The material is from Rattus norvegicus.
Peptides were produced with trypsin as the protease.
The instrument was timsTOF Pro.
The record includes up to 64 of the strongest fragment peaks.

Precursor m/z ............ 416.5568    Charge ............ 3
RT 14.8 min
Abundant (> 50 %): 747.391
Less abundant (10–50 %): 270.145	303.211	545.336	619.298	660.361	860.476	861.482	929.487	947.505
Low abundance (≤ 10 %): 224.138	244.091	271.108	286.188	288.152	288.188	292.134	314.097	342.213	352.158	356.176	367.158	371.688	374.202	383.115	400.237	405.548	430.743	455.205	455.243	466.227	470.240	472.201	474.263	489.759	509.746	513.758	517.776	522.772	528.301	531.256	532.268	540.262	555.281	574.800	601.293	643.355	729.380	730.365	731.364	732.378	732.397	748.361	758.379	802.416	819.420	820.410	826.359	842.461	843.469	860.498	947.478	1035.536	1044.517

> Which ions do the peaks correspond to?
y2 +RK at 303.211 | y4 +EL at 545.336 | y5 +D at 660.361 | y6 +S at 747.391 | y6++ at 374.202 | y7 +L at 860.476 | y7++ at 430.743 | y8 +S at 947.505 | y8++ at 474.263 | y9++ +S at 517.776 | y10++ +N at 574.800 | y2-NH3 at 286.188 | y4-NH3 at 528.301 | y6-H2O at 729.380 | y6-NH3 at 730.365 | y7-H2O at 842.461 | y8-H2O at 929.487 | int(SSL) at 288.152

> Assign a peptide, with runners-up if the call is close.
VNSSLSDELRK (confidence 99%)

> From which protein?
ARF GTPase-activating protein GIT1 (Git1, Q9Z272), residues 455 to 465.

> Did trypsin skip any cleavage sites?
1 left uncut: after R10.